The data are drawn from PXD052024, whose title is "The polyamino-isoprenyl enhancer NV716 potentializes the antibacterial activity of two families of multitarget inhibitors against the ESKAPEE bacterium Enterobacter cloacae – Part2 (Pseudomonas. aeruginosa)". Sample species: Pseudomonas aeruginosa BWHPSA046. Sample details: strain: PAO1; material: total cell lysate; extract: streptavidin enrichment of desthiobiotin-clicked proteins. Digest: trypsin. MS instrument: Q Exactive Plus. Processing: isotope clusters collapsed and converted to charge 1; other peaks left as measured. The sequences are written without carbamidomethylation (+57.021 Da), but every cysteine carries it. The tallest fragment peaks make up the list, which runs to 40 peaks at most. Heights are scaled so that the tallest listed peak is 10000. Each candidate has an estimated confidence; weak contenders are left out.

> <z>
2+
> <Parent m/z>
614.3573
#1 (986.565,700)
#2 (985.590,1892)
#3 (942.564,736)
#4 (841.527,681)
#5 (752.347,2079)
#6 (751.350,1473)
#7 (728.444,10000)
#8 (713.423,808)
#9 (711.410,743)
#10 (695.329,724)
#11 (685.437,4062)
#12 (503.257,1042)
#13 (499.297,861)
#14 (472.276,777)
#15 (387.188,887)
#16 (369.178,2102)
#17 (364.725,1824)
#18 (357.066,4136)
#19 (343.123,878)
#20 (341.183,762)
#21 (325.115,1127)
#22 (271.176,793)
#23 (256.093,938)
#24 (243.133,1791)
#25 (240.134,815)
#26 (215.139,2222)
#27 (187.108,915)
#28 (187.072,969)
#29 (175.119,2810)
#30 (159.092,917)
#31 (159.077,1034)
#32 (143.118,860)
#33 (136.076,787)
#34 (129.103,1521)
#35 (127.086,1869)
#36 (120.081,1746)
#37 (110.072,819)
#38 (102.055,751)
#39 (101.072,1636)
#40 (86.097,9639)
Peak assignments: 86.097 imm L/I, 102.055 imm E, 159.077 int(EG-CO), 175.119 y1, 187.072 int(EG), 215.139 a2, 243.133 b2, 364.725 y6²⁺, 369.178 b4-H2O, 387.188 b4, 711.410 y6-NH3, 728.444 y6, 841.527 y7, 985.590 y9
Candidates, best first:
1) LEGSLPALTK[Carbamyl]R (confidence 40%)
2) other (confidence 60%)